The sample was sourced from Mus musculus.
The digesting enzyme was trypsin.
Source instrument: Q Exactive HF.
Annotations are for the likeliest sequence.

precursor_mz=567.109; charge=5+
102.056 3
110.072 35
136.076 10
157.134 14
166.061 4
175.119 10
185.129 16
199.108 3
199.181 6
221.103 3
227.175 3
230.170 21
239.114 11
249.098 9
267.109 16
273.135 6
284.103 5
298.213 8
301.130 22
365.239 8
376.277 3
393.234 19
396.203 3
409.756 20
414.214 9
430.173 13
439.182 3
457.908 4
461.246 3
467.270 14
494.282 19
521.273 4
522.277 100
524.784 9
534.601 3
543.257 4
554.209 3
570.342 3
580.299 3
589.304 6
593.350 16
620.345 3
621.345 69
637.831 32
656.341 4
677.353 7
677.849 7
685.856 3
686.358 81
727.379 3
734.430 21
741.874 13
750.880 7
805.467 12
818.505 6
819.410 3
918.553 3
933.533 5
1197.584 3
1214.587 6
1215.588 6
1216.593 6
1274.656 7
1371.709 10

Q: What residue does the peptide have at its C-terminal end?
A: That is arginine (R).

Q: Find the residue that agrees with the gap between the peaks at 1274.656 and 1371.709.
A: Here the gap is 97.053, a match for proline (P) with its residue mass of 97.053.

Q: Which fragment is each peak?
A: {"175.119": "y1 +R", "461.246": "y4 +ASQ", "818.505": "y5 +K(tmt)", "409.756": "y5++", "933.533": "y6 +D", "467.270": "y6++", "524.784": "y7++ +D", "589.304": "y8++ +E", "1274.656": "y9 +P", "637.831": "y9++", "1371.709": "y10 +P", "686.358": "y10++", "457.908": "y10+++", "750.880": "y11++ +E", "819.410": "y12++ +H", "393.234": "b1 +(tmt)-Y", "522.277": "b2 +E", "621.345": "b3 +V", "734.430": "b4 +L", "805.467": "b5 +A", "918.553": "b6 +L", "580.299": "y8-H2O++", "677.353": "y10-H2O++", "677.849": "y10-NH3++", "741.874": "y11-H2O++", "365.239": "a1", "494.282": "a2", "593.350": "a3", "157.134": "internal-LA-CO", "185.129": "internal-LA", "199.181": "internal-LL-CO", "227.175": "internal-LL", "239.114": "internal-HE-CO", "249.098": "internal-HE-H2O", "267.109": "internal-HE", "273.135": "internal-YH-CO", "298.213": "internal-LAL", "301.130": "internal-YH", "414.214": "internal-LYH", "430.173": "internal-YHE", "439.182": "internal-PPED", "543.257": "internal-LYHE", "554.209": "internal-PPEDD", "102.056": "imm. E", "110.072": "imm. H", "136.076": "imm. Y", "230.170": "whole tag"}

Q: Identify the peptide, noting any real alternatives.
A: (tmt)-YEVLALLYHEPPEDDK(tmt)ASQR
Estimated confidence: 99%
Lower-ranked matches: -

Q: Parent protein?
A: Calsequestrin-1 (Casq1, O09165), residues 64 to 83.